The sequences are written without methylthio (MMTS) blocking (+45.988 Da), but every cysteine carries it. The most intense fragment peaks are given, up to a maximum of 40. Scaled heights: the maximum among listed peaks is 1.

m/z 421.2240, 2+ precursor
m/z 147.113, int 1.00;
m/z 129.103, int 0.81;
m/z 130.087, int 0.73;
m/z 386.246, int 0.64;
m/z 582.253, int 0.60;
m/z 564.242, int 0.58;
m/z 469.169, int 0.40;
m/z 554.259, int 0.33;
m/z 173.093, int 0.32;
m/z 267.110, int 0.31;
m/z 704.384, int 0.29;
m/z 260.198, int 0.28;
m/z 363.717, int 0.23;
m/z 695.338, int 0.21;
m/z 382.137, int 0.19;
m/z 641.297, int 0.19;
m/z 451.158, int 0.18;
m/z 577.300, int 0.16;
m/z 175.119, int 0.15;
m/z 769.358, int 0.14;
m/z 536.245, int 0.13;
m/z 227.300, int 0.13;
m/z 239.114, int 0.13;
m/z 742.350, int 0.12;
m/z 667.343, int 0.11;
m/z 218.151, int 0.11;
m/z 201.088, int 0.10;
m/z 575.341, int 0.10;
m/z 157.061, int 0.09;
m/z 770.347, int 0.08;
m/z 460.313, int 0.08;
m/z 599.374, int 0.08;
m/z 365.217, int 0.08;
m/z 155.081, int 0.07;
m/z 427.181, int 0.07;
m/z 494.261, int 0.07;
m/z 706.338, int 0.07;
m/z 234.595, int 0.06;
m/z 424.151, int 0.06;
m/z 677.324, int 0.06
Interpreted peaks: 147.113 is y1 +K, 260.198 is y2 +L, 460.313 is y4 +SL, 575.341 is y5 +D, 704.384 is y6 +E, 267.110 is b2 +HE, 382.137 is b3 +D, 469.169 is b4 +S, 582.253 is b5 +L, 695.338 is b6 +L, 129.103 is y1-H2O, 130.087 is y1-NH3, 451.158 is b4-H2O, 564.242 is b5-H2O, 677.324 is b6-H2O, 239.114 is a2, 554.259 is a5, 667.343 is a6
Candidate: HEDSLLK
Chance of being right: 0.99
Modified residues: none
Elemental formula: C36H60N10O13
Error: -0.8 ppm
Backbone bonds with an ion: 6 of 6
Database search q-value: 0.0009

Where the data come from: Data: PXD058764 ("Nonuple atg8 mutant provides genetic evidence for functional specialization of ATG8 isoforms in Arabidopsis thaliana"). Sampled organism(s): Arabidopsis thaliana. Recorded for this sample: strain: Col-0; material: seedlings, 7-day-old; extract: streptavidin pull-down of biotinylated proteins, on-bead trypsin digest. The proteins were cleaved with trypsin. MS/MS on Orbitrap Exploris 480, fragmentation by HCD.